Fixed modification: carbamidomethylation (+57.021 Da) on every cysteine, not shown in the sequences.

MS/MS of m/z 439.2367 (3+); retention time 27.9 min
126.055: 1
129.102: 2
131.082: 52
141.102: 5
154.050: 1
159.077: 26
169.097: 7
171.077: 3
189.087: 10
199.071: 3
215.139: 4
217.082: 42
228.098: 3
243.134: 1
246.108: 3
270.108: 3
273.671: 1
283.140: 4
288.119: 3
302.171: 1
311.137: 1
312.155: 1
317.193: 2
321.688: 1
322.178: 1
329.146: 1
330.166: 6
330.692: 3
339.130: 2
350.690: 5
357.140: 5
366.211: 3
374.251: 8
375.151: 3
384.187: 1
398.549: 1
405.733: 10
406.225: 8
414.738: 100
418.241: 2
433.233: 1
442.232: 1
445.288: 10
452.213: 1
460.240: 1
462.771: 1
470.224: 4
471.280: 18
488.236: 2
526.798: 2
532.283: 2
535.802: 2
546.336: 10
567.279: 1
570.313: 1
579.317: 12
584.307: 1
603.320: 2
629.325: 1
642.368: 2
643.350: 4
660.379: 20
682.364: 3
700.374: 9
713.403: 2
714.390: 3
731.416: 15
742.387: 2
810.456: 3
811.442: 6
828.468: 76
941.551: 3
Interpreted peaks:
374.251 → y3
445.288 → y4
546.336 → y5
273.671 → y5 2+
660.379 → y6
330.692 → y6 2+
731.416 → y7
366.211 → y7 2+
828.468 → y8
414.738 → y8 2+
941.551 → y9
471.280 → y9 2+
535.802 → y10 2+
579.317 → y11 2+
159.077 → b2
246.108 → b3
375.151 → b4
488.236 → b5
129.102 → y1-H2O
642.368 → y6-H2O
643.350 → y6-NH3
321.688 → y6-H2O 2+
322.178 → y6-NH3 2+
713.403 → y7-H2O
714.390 → y7-NH3
810.456 → y8-H2O
811.442 → y8-NH3
405.733 → y8-H2O 2+
406.225 → y8-NH3 2+
462.771 → y9-NH3 2+
526.798 → y10-H2O 2+
570.313 → y11-H2O 2+
228.098 → b3-H2O
357.140 → b4-H2O
470.224 → b5-H2O
567.279 → b6-H2O
131.082 → a2
460.240 → a5
433.233 → prec-H2O 3+
141.102 → internal-PA-CO
169.097 → internal-PA
189.087 → internal-SE-CO
199.071 → internal-SE-H2O
215.139 → internal-EI-CO
217.082 → internal-SE
243.134 → internal-EI
270.108 → internal-ASE-H2O
283.140 → internal-PAN
288.119 → internal-ASE
312.155 → internal-SEI-H2O
330.166 → internal-SEI
384.187 → internal-PANT
Match: SASEIPANTAARK (prob. 99%)
PTMs: none
Monoisotopic mass: 1314.6892 Da
Mass error: -0.7 ppm
Intensity explained: 92%
Residues the ladder does not order: S1-A2, A11-K13

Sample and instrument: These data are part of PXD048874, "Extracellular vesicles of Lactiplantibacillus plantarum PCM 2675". Proteins carried in extracellular vesicles of the probiotic Lactiplantibacillus plantarum PCM 2675 were identified by shotgun proteomics. Vesicles were isolated from cells grown on MRS agar, and two biological replicates were analysed; there is no comparison group in this dataset. Sample conditions: organism: Lactiplantibacillus plantarum; strain: PCM 2675; material: extracellular vesicles; medium: MRS agar. Enzyme: trypsin. Analysis was carried out on Q Exactive HF.